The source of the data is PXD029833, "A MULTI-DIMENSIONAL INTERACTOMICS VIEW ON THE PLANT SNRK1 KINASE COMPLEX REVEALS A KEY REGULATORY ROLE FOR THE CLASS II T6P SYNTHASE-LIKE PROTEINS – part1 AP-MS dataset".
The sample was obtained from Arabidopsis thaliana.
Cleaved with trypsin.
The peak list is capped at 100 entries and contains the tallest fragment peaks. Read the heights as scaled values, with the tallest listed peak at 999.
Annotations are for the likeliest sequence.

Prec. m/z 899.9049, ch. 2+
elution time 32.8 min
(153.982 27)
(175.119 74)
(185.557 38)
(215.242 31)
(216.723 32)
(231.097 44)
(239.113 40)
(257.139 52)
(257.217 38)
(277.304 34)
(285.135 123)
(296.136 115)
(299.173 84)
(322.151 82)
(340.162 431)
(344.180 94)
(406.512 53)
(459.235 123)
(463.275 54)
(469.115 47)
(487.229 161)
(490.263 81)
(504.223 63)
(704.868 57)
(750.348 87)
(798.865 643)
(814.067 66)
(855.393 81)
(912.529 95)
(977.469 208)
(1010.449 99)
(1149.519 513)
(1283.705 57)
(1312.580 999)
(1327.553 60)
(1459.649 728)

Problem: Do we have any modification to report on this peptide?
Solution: No, none to report.

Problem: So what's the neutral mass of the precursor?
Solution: It comes to 1797.795 Da, via (m/z − 1.00728) × 2.

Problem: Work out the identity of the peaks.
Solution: [(175.119, "y1 +R"), (490.263, "y4 +SVE"), (750.348, "y6 +ME"), (977.469, "y8 +QV"), (1149.519, "y10 +GD"), (1312.580, "y11 +Y"), (1459.649, "y12 +F"), (798.865, "y13^2 +H"), (340.162, "b3 +TTH"), (487.229, "b4 +F"), (322.151, "b3-18"), (459.235, "a4"), (239.113, "int(TH)"), (257.139, "int(HF-28)"), (285.135, "int(HF)")]

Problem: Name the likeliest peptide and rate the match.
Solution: TTHFYGDQVMESVER
How sure: 0.99